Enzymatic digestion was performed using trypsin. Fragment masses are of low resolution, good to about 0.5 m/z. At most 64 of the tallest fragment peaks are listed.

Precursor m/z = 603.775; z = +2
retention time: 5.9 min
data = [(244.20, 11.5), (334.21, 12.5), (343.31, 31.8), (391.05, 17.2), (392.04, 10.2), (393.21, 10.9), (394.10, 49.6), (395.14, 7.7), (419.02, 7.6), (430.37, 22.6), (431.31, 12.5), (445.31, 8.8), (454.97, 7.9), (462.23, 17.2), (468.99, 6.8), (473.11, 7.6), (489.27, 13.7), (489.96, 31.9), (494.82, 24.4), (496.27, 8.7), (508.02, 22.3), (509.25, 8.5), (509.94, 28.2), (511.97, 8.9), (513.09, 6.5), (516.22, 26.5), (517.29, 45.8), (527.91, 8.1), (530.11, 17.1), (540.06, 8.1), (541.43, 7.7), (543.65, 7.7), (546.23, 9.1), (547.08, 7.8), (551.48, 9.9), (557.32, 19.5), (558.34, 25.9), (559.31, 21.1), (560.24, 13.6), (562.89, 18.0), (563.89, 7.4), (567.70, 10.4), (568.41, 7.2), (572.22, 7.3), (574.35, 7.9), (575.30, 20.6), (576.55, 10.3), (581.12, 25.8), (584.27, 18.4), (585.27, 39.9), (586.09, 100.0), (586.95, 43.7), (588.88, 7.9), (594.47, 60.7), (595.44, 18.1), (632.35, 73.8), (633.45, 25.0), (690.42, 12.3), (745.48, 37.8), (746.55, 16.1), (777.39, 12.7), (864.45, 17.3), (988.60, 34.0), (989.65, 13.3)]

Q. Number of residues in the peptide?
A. The peptide is 11 residues long.

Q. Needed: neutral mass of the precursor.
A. Evaluating 2 × (m/z − 1.00728) gives 1205.535 Da.

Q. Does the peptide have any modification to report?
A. No, nothing to report.

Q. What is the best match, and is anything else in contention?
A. SMDQLDSSPAR
Confidence: firm

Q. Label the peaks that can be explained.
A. b3 334.21, y3 343.31, y4 430.37, b4-NH3 445.31, b4 462.23, y9++ 494.82, y5 517.29, b5-H2O 557.32, b5-NH3 558.34, b5 575.30, parent-H2O++ 594.47, y6 632.35, y6 isotope 633.45, b6 690.42, y7 745.48, y7 isotope 746.55, b7 777.39, b8 864.45, y9 988.60, y9 isotope 989.65

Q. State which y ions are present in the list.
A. y3, y4, y5, y6, y7 and y9.

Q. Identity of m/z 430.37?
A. The peak at m/z 430.37 belongs to y4, i.e. the last 4 residues (SPAR), charge 1+.

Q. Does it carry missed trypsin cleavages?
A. It has none.

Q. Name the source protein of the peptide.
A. Kinetochore-associated protein DSN1 homolog (Dsn1, Q9CYC5), residues 324 to 334.